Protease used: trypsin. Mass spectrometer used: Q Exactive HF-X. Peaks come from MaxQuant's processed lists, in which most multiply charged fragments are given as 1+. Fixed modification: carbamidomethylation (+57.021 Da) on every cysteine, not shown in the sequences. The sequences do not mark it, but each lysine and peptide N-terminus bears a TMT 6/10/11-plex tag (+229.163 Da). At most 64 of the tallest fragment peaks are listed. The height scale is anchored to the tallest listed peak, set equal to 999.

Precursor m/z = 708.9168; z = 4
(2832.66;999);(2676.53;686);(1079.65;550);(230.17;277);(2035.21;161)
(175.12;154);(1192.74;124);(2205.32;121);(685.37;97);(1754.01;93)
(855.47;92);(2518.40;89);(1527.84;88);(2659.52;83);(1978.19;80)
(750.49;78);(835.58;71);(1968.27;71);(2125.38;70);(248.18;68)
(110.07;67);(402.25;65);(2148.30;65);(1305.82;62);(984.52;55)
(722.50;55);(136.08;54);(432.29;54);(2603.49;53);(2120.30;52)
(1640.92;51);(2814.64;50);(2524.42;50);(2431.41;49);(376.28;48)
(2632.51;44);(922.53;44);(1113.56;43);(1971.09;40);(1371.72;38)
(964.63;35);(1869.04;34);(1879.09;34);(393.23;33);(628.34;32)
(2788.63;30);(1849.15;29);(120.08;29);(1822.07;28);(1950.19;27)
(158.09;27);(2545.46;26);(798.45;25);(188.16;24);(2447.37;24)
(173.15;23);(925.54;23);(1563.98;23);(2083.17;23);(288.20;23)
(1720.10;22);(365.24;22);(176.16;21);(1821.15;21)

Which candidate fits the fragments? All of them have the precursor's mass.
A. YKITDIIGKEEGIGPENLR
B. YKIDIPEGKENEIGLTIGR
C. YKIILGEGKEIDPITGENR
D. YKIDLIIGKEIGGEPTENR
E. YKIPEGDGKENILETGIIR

Answer: A

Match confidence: high
Annotated peaks:
175.12: y1
288.20: y2
402.25: y3
628.34: y5
685.37: y6
798.45: y7
855.47: y8
984.52: y9
1113.56: y10
1527.84: y12
1640.92: y13
1754.01: y14
1869.04: y15
2083.17: y17
393.23: b1
750.49: b2
432.29: b3(2+)
964.63: b4
1079.65: b5
1192.74: b6
1305.82: b7
1720.10: b9
1849.15: b10
1978.19: b11
2035.21: b12
2148.30: b13
2205.32: b14
2431.41: b16
2545.46: b17
158.09: y1-NH3
365.24: a1
722.50: a2
835.58: a3
1821.15: a10
1950.19: a11
2120.30: a13
2832.66: p
136.08: imm(Y)
230.17: intact tag